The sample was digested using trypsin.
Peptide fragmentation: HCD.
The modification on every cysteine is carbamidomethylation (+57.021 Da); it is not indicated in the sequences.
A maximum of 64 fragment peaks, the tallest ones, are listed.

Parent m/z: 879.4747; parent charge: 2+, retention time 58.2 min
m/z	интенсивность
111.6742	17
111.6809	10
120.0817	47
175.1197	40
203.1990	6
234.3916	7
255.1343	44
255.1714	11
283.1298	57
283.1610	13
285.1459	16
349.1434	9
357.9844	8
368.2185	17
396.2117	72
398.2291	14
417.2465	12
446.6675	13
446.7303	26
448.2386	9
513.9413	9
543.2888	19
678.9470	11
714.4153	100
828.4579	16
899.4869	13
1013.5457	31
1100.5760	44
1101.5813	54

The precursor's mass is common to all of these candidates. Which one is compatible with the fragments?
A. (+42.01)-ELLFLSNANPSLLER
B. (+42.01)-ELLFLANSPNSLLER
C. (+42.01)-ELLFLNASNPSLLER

Answer: A ((+42.01)-ELLFLSNANPSLLER). b and y ions matched to peaks: 9 for A, 6 for B and 7 for C.

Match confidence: confident, 99%
Matched peaks: 120.08 [imm F]; 175.12 [y1]; 285.15 [b2]; 398.23 [b3]; 417.25 [y3]; 714.42 [y6]; 828.46 [y7]; 899.49 [y8]; 1013.55 [y9]; 1100.58 [y10]; 1101.58 [y10 isotope]